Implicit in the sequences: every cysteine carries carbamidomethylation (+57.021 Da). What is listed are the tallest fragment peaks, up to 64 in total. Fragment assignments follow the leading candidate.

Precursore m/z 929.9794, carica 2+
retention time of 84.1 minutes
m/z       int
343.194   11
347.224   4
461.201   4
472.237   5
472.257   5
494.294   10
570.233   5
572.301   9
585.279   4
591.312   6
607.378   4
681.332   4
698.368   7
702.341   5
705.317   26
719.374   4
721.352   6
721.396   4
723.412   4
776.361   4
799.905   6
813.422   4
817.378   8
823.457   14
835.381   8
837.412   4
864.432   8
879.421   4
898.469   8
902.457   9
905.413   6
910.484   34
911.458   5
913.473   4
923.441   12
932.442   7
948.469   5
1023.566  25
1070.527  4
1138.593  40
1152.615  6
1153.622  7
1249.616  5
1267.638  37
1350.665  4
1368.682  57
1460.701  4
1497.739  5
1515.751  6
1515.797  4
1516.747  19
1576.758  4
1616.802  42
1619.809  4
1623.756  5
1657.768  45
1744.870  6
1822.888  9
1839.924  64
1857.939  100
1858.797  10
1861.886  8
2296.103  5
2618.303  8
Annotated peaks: 347.224 = y3; 494.294 = y4; 607.378 = y5; 823.457 = y7; 910.484 = y8; 1023.566 = y9; 1138.593 = y10; 1267.638 = y11; 1368.682 = y12; 1515.751 = y13; 1616.802 = y14; 1744.870 = y15; 343.194 = b3; 591.312 = b5; 835.381 = b7; 948.469 = b8; 1249.616 = y11-18; 1350.665 = y12-18; 1497.739 = y13-18; 799.905 = y14-18^2+; 472.257 = b4-18; 702.341 = b6-18; 817.378 = b7-18; 1857.939 = precursor; 1516.747 = y13 isotope
Candidates, best first:
1. LQTFTEDLSTDIFTVK isolated at M+1: high, 90%
Modifications: none; Formula: C84H132N18O29; Monoisotopic mass: 1856.9408 Da; Bond coverage: 12 of 15; Precursor neutral mass: 1857.944 Da (M+1 peak); Order taken from the database: T10-D11, T14-K16

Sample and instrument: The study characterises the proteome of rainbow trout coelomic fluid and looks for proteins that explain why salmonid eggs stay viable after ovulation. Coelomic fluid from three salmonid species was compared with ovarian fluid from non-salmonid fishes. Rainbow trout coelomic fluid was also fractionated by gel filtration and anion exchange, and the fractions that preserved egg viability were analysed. Digestion was done with trypsin. Measurements were performed with timsTOF Pro as the instrument.